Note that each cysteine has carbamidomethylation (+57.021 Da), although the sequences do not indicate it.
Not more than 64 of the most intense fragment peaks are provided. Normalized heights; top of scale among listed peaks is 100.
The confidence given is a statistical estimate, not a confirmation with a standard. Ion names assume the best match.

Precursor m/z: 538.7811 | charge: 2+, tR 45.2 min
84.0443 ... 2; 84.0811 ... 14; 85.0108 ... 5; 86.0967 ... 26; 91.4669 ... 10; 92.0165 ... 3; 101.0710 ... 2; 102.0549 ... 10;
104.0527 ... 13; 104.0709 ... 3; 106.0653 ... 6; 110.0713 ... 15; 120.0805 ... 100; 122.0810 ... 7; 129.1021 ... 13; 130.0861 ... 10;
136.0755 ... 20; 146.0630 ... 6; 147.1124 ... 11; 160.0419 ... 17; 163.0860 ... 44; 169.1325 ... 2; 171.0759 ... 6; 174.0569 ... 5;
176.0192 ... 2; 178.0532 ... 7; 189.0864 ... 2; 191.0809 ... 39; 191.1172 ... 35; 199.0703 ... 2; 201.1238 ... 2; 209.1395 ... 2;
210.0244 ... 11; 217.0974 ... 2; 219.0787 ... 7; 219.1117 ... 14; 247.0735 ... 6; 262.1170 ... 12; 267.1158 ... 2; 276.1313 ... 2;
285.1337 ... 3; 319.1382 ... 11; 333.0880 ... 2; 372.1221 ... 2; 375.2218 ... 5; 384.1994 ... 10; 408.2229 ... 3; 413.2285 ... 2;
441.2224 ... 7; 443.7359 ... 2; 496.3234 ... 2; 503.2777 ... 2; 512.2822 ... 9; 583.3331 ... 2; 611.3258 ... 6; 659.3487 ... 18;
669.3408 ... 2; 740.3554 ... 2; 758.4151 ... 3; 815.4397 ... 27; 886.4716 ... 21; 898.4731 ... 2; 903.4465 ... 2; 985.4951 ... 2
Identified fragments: y1 = 147.11, y3 = 375.22, y4 = 512.28, y5 = 659.35, y6 = 758.42, y7 = 815.44, y7^2 = 408.22, y8 = 886.47, y8^2 = 443.74, b1 = 191.08, b2 = 262.12, b3 = 319.14, y1-H2O = 129.10, y1-NH3 = 130.09, a1 = 163.09, FH internal = 285.13, VFH internal = 384.20, GVFH internal = 441.22, imm. E-H2O = 84.04, imm. K-NH3 = 84.08, imm. E = 102.05, imm. H = 110.07, imm. F = 120.08
Call: (+43.01)-FAGVFHVEK, 0.85
Elemental formula: C51H73N13O13
Monoisotopic mass: 1075.5451 Da
Share of listed intensity explained: 60%
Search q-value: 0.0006
Taxon: Homo sapiens
Precursor neutral mass: 1075.548 Da
Stretches of unproven order: V7-E8

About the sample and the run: In terms of species, the sample is from Homo sapiens. Sample details: material: urine; time: within 72 hours of birth; extract: MStern Blotting tryptic digest. Proteins were cut into peptides with trypsin. MS2 spectra: HCD, acquired on Q Exactive.